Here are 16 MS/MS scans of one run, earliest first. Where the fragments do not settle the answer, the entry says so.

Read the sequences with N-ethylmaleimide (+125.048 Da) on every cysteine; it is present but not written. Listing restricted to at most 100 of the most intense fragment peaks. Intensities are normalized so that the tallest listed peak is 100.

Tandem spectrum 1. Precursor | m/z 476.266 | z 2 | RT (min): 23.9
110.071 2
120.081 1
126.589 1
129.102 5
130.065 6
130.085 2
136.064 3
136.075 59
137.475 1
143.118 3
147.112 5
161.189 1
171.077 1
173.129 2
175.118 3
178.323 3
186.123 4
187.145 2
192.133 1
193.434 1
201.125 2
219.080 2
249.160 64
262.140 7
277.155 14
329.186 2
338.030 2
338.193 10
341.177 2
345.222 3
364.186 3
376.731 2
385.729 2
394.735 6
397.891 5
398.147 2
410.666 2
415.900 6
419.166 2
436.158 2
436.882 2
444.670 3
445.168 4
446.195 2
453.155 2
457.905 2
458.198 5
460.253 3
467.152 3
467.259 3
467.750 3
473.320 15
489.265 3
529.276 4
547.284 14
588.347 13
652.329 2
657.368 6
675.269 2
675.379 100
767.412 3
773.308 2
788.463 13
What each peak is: {"147.112": "y1", "473.320": "y4", "588.347": "y5", "675.379": "y6", "338.193": "y6^2+", "788.463": "y7", "394.735": "y7^2+", "277.155": "b2", "364.186": "b3", "129.102": "y1-18", "130.085": "y1-17", "657.368": "y6-18", "329.186": "y6-18^2+", "385.729": "y7-18^2+", "249.160": "a2", "467.259": "parent-18^2+", "467.750": "parent-17^2+", "173.129": "int(LS-28)", "201.125": "int(LS)", "136.075": "imm. Y"}
Putative peptide: YLSN(deam)GLRK [0.99]

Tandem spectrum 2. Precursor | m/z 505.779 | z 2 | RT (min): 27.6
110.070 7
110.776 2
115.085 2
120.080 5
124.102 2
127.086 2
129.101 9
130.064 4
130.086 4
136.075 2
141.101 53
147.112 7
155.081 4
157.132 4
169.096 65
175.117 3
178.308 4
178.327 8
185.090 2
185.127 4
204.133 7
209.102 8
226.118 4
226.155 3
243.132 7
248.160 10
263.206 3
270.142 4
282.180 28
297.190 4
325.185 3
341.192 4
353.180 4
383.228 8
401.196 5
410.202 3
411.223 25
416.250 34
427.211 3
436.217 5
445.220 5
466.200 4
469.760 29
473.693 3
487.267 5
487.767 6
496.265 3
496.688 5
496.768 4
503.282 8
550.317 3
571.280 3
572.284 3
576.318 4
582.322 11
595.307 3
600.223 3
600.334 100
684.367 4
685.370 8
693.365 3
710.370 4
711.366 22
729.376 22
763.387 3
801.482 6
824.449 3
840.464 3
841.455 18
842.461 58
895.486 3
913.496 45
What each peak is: {"147.112": "y1", "248.160": "y2", "416.250": "y4", "503.282": "y5", "600.334": "y6", "729.376": "y7", "842.461": "y8", "913.496": "y9", "169.096": "b2", "282.180": "b3", "411.223": "b4", "595.307": "b6", "129.101": "y1-18", "130.086": "y1-17", "582.322": "y6-18", "711.366": "y7-18", "824.449": "y8-18", "895.486": "y9-18", "141.101": "a2", "383.228": "a4", "496.768": "parent-18^2+", "157.132": "int(AL-28)", "185.090": "int(PS)", "185.127": "int(AL)", "243.132": "int(LE)", "270.142": "int(PAT)", "353.180": "int(PSPA)"}
Putative peptide: PALEPSPATK [0.99]

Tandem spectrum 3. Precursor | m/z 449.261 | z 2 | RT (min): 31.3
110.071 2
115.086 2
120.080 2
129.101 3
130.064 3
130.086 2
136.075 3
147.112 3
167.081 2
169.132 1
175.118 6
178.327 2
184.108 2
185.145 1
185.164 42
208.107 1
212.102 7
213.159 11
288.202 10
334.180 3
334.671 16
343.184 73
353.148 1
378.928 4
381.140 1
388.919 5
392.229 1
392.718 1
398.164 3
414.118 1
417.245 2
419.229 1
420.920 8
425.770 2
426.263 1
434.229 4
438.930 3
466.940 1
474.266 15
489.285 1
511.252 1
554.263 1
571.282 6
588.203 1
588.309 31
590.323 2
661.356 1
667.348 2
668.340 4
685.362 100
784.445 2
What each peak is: {"175.118": "y1", "288.202": "y2", "417.245": "y3", "474.266": "y4", "588.309": "y5", "685.362": "y6", "343.184": "y6^2+", "392.718": "y7^2+", "213.159": "b2", "571.282": "y5-17", "667.348": "y6-18", "668.340": "y6-17", "334.180": "y6-18^2+", "334.671": "y6-17^2+", "185.164": "a2", "184.108": "int(PN-28)", "212.102": "int(PN)", "398.164": "int(PNGE)", "511.252": "int(PNGEL)"}
Putative peptide: IVPNGELR [0.99]

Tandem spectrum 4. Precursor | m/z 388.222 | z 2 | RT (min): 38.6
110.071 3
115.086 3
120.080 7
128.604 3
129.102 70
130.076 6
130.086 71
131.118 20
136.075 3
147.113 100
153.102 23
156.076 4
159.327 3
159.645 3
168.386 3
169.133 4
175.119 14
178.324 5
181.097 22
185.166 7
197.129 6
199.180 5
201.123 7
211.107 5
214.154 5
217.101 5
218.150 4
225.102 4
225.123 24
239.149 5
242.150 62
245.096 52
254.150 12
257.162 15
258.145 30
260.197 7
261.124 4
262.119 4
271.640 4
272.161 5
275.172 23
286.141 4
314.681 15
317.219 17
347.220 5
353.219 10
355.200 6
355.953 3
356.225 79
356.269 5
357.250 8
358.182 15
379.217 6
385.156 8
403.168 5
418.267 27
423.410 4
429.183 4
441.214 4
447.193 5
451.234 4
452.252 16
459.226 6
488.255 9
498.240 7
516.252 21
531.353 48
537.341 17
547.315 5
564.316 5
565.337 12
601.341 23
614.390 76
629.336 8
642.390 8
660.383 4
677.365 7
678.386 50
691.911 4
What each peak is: {"147.113": "y1", "260.197": "y2", "317.219": "y3", "418.267": "y4", "531.353": "y5", "678.386": "y6", "245.096": "b2", "358.182": "b3", "459.226": "b4", "516.252": "b5", "629.336": "b6", "129.102": "y1-18", "130.086": "y1-17", "201.123": "y4-17^2+", "614.390": "y6-64", "660.383": "y6-18", "181.097": "b2-64", "441.214": "b4-18", "452.252": "b5-64", "498.240": "b5-18", "565.337": "b6-64", "217.101": "a2", "488.255": "a5", "601.341": "a6", "356.225": "parent-64^2+", "379.217": "parent-18^2+", "254.150": "int(LTG-18)", "272.161": "int(LTG)"}
Putative peptide: PM(ox)LTGLK [0.99]

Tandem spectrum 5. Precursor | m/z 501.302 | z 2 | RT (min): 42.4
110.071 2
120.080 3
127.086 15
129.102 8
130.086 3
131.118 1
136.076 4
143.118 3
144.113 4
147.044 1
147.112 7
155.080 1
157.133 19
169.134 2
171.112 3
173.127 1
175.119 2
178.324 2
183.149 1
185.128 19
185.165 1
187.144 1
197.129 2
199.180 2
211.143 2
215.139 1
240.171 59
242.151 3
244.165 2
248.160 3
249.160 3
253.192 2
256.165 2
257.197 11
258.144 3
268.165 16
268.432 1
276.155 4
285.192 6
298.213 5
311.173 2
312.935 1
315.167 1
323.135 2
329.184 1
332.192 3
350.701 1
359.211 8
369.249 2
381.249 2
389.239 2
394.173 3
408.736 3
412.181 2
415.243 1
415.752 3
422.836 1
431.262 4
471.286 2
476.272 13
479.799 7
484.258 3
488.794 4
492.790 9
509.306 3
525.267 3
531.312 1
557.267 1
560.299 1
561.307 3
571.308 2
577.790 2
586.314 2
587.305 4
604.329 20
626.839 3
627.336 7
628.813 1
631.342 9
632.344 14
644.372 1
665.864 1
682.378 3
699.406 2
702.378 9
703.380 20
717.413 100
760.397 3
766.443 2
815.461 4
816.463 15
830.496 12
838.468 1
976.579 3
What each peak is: {"147.112": "y1", "332.192": "y3", "431.262": "y4", "560.299": "y5", "631.342": "y6", "702.378": "y7", "815.461": "y8", "185.128": "b2", "298.213": "b3", "369.249": "b4", "129.102": "y1-18", "130.086": "y1-17", "315.167": "y3-17", "157.133": "a2", "561.307": "y5 isotope", "632.344": "y6 isotope", "703.380": "y7 isotope", "816.463": "y8 isotope"}
Putative peptide: ALLAAEVNAK isolated at M+2 [0.90]

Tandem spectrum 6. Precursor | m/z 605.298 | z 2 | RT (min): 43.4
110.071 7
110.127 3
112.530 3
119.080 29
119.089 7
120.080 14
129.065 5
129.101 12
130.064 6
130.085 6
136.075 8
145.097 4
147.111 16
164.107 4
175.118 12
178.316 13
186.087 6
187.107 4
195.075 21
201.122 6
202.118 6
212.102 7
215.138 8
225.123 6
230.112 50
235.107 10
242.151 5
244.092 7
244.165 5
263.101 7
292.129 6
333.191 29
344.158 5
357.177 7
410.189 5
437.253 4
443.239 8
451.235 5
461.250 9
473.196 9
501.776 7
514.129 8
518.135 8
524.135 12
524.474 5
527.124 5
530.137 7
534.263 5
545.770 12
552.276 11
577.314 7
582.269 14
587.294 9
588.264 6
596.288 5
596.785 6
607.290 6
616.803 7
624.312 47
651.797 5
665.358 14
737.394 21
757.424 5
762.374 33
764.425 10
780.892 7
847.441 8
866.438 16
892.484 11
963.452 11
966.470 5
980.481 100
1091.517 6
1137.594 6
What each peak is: {"147.111": "y1", "333.191": "y2", "461.250": "y3", "624.312": "y4", "737.394": "y5", "866.438": "y6", "980.481": "y7", "230.112": "b2", "344.158": "b3", "473.196": "b4", "129.101": "y1-18", "130.085": "y1-17", "443.239": "y3-18", "607.290": "y4-17", "963.452": "y7-17", "1091.517": "y8-17", "545.770": "y8-18^2+", "212.102": "b2-18", "202.118": "a2", "596.288": "parent-18^2+", "596.785": "parent-17^2+", "244.092": "int(NE)", "292.129": "int(YQ)", "357.177": "int(NEI)", "136.075": "imm. Y"}
Putative peptide: TQNEIYQWK [0.99]

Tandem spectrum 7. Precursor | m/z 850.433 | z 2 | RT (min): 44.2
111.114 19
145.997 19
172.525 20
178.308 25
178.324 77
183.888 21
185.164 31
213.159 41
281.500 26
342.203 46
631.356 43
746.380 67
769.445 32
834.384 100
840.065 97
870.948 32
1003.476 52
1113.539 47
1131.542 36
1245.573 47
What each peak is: {"631.356": "y6", "746.380": "y7", "1003.476": "y9", "1131.542": "y10", "1245.573": "y11", "213.159": "b2", "342.203": "b3", "1113.539": "y10-18", "185.164": "a2"}
Putative peptide: VLELNQEQN(deam)GSAIQR [0.99]

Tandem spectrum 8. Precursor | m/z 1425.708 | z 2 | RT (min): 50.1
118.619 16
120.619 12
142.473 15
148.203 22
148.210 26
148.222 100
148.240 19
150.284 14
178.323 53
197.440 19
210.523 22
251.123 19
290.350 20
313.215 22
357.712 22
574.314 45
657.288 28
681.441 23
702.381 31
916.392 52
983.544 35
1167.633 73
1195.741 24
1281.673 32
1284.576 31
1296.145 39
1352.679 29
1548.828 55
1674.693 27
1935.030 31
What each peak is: {"574.314": "y6", "702.381": "y8", "983.544": "y11", "1167.633": "y13", "1281.673": "y14", "1548.828": "y17", "1935.030": "y21", "1296.145": "y28^2+", "916.392": "b10", "1284.576": "b14-18"}
Putative peptide: SATPASQASDPTSTPVANPSPALGAPATASK [0.90]

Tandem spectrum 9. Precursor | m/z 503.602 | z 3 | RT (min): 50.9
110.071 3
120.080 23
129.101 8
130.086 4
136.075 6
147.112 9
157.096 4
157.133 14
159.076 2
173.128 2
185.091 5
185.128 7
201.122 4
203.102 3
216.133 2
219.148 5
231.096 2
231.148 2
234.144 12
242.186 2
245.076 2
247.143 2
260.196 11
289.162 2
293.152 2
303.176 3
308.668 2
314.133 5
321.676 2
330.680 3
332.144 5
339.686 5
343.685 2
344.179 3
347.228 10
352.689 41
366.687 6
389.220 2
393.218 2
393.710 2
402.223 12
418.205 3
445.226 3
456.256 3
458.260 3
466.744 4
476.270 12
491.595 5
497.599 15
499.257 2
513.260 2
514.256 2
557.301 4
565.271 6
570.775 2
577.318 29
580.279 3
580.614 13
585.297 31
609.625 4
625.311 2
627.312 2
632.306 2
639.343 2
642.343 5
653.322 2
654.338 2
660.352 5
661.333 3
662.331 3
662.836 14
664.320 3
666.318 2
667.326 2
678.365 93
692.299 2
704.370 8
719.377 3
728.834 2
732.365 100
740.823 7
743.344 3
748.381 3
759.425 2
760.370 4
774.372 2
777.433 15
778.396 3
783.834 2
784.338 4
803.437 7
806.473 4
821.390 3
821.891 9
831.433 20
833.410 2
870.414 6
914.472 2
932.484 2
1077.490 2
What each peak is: {"147.112": "y1", "234.144": "y2", "347.228": "y3", "476.270": "y4", "577.318": "y5", "289.162": "y5^2+", "678.365": "y6", "339.686": "y6^2+", "777.433": "y7", "389.220": "y7^2+", "662.836": "y11^2+", "719.377": "y12^2+", "185.128": "b2", "456.256": "b4", "585.297": "b5", "293.152": "b5^2+", "732.365": "b6", "366.687": "b6^2+", "831.433": "b7", "932.484": "b8", "466.744": "b8^2+", "129.101": "y1-18", "130.086": "y1-17", "216.133": "y2-18", "458.260": "y4-18", "660.352": "y6-18", "661.333": "y6-17", "330.680": "y6-18^2+", "759.425": "y7-18", "914.472": "b8-18", "157.133": "a2", "557.301": "a5", "704.370": "a6", "803.437": "a7", "497.599": "parent-18^3+", "173.128": "int(VT-28)", "185.091": "int(TT-18)", "201.122": "int(VT)", "203.102": "int(TT)", "219.148": "int(FV-28)", "231.096": "int(TE)", "245.076": "int(DQ(deam))", "247.143": "int(FV)", "314.133": "int(TTE-18)", "332.144": "int(TTE)", "344.179": "int(TEL)", "445.226": "int(TTEL)", "120.080": "imm. F"}
Putative peptide: ALRDQ(deam)FVTTELSK [0.99]

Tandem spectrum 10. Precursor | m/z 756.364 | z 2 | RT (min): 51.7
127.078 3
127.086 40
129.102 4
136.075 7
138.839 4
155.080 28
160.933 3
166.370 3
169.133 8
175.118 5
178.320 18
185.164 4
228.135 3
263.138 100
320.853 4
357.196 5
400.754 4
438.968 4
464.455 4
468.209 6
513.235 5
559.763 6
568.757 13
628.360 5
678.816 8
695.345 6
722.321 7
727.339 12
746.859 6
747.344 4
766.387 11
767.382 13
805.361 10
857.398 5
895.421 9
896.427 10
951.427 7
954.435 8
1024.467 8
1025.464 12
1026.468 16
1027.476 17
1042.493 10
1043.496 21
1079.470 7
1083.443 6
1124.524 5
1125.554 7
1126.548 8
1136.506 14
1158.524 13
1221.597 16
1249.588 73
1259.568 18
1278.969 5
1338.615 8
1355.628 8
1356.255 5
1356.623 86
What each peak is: {"263.138": "y2", "1355.628": "y13", "722.321": "b8", "951.427": "b10", "1136.506": "b12", "568.757": "b12^2+", "1249.588": "b13", "1338.615": "y13-17", "805.361": "b9-18", "129.102": "a2", "1221.597": "a13"}
Putative peptide: GVHGGEGQTQQGLPF [0.90]

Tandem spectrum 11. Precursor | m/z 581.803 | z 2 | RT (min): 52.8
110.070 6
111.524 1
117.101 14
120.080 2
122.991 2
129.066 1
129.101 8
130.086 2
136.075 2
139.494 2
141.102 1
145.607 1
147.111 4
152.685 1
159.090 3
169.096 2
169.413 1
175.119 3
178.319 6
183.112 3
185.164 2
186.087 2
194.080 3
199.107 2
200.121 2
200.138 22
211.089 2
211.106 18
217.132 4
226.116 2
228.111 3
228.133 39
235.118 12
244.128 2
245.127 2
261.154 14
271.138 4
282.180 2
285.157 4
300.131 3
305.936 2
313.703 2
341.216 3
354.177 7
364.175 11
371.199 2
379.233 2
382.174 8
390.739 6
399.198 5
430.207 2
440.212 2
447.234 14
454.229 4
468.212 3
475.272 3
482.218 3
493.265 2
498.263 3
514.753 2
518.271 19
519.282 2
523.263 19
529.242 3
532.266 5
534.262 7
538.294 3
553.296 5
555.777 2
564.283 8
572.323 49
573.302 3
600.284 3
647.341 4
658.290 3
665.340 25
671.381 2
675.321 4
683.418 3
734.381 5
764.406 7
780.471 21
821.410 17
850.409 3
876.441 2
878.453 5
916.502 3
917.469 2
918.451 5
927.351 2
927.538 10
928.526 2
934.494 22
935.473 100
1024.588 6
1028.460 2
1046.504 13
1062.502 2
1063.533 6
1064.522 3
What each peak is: {"147.111": "y1", "261.154": "y2", "447.234": "y3", "518.271": "y4", "665.340": "y5", "764.406": "y6", "878.453": "y7", "935.473": "y8", "1063.533": "y9", "532.266": "y9^2+", "228.133": "b2", "285.157": "b3", "399.198": "b4", "498.263": "b5", "129.101": "y1-18", "130.086": "y1-17", "244.128": "y2-17", "430.207": "y3-17", "918.451": "y8-17", "1046.504": "y9-17", "211.106": "b2-17", "382.174": "b4-17", "200.138": "a2", "186.087": "int(QG)", "271.138": "int(GNV)", "300.131": "int(QGN)", "120.080": "imm. F", "159.090": "imm. W"}
Putative peptide: VQGNVFAWNK [0.99]

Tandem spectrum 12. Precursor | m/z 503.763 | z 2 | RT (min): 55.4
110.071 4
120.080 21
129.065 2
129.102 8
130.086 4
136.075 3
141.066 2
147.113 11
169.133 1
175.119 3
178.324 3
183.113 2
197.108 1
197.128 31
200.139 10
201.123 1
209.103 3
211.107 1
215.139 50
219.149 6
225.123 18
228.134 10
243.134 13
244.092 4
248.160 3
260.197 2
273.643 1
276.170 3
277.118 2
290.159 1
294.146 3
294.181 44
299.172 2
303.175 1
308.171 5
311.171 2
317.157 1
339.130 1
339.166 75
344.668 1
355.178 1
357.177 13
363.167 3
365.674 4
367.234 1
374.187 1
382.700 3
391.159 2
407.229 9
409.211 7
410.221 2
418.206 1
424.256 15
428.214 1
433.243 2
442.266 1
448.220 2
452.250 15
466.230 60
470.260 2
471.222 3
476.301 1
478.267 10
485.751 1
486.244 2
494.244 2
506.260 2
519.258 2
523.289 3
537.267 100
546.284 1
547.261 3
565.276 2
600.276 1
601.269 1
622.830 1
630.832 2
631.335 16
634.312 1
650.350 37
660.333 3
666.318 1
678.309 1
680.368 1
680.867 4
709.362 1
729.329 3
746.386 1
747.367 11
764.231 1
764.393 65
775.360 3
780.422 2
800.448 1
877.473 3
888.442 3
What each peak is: {"147.113": "y1", "294.181": "y2", "409.211": "y3", "466.230": "y4", "537.267": "y5", "650.350": "y6", "764.393": "y7", "382.700": "y7^2+", "877.473": "y8", "243.134": "b2", "357.177": "b3", "470.260": "b4", "129.102": "y1-18", "130.086": "y1-17", "276.170": "y2-18", "448.220": "y4-18", "519.258": "y5-18", "746.386": "y7-18", "747.367": "y7-17", "374.187": "y7-17^2+", "225.123": "b2-18", "339.166": "b3-18", "452.250": "b4-18", "523.289": "b5-18", "215.139": "a2", "442.266": "a4", "129.065": "int(AG)", "200.139": "int(LN-28)", "228.134": "int(LN)", "244.092": "int(AGD)", "299.172": "int(NLA)", "391.159": "int(AGDF)", "120.080": "imm. F"}
Putative peptide: ELNLAGDFK [0.99]

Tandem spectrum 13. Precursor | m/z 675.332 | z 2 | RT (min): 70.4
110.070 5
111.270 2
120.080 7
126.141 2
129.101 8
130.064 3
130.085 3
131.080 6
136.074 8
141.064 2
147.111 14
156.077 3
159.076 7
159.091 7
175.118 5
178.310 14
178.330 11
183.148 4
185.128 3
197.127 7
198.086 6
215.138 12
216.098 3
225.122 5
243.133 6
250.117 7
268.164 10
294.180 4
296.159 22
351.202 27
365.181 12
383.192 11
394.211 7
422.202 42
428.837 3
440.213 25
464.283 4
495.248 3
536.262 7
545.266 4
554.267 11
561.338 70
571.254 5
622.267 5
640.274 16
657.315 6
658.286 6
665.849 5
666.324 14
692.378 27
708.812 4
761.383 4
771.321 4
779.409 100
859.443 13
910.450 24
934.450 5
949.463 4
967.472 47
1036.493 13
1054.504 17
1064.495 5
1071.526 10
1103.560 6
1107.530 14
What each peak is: {"147.111": "y1", "294.180": "y2", "351.202": "y3", "464.283": "y4", "561.338": "y5", "692.378": "y6", "779.409": "y7", "910.450": "y8", "967.472": "y9", "1036.493": "y10", "1107.530": "y11", "554.267": "y11^2+", "243.133": "b2", "383.192": "b4", "440.213": "b5", "571.254": "b6", "658.286": "b7", "129.101": "y1-18", "130.085": "y1-17", "949.463": "y9-18", "545.266": "y11-18^2+", "225.122": "b2-18", "296.159": "b3-18", "365.181": "b4-18", "422.202": "b5-18", "640.274": "b7-18", "771.321": "b8-18", "215.138": "a2", "666.324": "parent-18^2+", "141.064": "int(AS(-h2o))", "185.128": "int(LA)", "198.086": "int(AS(-h2o)G)", "268.164": "int(PIG)", "120.080": "imm. F"}
Putative peptide: ELAS(-h2o)GMSMPIGFK [0.75]

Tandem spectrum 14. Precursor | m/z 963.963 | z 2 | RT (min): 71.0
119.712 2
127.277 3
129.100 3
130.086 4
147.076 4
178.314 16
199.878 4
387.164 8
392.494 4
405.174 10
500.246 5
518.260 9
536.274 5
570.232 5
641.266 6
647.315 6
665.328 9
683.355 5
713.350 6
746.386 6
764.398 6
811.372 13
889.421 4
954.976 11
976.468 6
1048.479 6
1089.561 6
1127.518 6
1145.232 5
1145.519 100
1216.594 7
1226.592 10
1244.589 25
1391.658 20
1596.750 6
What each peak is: {"147.076": "y1", "713.350": "y7", "1048.479": "y10", "1145.519": "y11", "1244.589": "y12", "1391.658": "y13", "536.274": "b5", "811.372": "y8-17", "1127.518": "y11-18", "1226.592": "y12-18", "405.174": "b4-18", "518.260": "b5-18", "665.328": "b6-18", "764.398": "b7-18", "954.976": "parent-18^2+", "570.232": "int(PGYDH)", "641.266": "int(PGYDHA)"}
Putative peptide: GYTTLFVPGYDHAGISTQ [0.90]

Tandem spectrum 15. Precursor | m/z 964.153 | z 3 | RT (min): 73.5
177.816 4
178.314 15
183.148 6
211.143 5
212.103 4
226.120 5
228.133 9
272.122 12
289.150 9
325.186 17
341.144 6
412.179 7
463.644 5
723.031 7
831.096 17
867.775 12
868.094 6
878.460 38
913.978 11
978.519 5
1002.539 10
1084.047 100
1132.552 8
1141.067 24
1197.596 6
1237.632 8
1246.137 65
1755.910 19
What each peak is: {"1002.539": "y8", "1755.910": "y15", "878.460": "y15^2+", "913.978": "y16^2+", "1084.047": "y19^2+", "1141.067": "y20^2+", "1246.137": "y22^2+", "272.122": "b3", "1132.552": "y20-17^2+", "1237.632": "y22-17^2+", "183.148": "int(PL-28)", "211.143": "int(PL)", "212.103": "int(NP)", "226.120": "int(QP)", "228.133": "int(VQ)", "325.186": "int(VQP)", "341.144": "int(PNE)", "412.179": "int(PNEA)"}
Putative peptide: GDVQPLNPNEAPAAH(ox)TFIHNNLLYTK [0.30]

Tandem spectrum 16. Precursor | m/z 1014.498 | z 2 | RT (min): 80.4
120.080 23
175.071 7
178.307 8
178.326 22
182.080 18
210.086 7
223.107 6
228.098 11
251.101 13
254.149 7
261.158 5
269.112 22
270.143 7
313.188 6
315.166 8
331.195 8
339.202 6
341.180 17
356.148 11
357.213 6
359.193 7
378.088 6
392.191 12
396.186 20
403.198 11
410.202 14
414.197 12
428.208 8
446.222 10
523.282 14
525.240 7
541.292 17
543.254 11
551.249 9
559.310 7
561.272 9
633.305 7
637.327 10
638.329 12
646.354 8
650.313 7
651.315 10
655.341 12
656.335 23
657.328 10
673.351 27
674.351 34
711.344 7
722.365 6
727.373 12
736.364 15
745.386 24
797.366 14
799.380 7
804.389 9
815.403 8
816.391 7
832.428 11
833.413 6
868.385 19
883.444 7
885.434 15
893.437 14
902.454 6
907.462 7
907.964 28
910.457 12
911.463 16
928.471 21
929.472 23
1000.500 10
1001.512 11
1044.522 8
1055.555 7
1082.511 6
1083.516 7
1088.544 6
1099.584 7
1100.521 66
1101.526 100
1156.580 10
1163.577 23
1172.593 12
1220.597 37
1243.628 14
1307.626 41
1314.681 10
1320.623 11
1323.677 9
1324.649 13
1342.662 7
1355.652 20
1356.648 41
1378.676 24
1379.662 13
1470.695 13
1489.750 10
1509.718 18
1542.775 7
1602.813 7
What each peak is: {"182.080": "y1", "269.112": "y2", "356.148": "y3", "1100.521": "y11", "1355.652": "y14", "359.193": "b4", "446.222": "b5", "559.310": "b6", "673.351": "b7", "928.471": "b10", "251.101": "y2-18", "1082.511": "y11-18", "228.098": "b3-18", "341.180": "b4-18", "428.208": "b5-18", "541.292": "b6-18", "655.341": "b7-18", "656.335": "b7-17", "910.457": "b10-18", "911.463": "b10-17", "1323.677": "b15-18", "1324.649": "b15-17", "1470.695": "b16-18", "331.195": "a4", "315.166": "int(SLN)", "410.202": "int(PSAPG)", "414.197": "int(PGSAT)", "120.080": "imm. F", "929.472": "b10 isotope", "1083.516": "y11-18 isotope"}
Putative peptide: ASSISLNPSAPGSATFLASSY [0.70]; else ASSISINPSAPGSATFLASSY [0.20]

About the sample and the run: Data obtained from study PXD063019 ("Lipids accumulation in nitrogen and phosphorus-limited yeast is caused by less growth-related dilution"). The study covers Yarrowia lipolytica and Rhodotorula toruloides. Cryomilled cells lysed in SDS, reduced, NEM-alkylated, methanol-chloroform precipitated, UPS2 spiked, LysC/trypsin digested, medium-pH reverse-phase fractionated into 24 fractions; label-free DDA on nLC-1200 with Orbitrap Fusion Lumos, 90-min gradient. The sample: strain: IFO0880; material: cells; method: label-free data-dependent acquisition, Orbitrap Fusion Lumos. Proteins were cut into peptides with trypsin. Precursors were fragmented using HCD.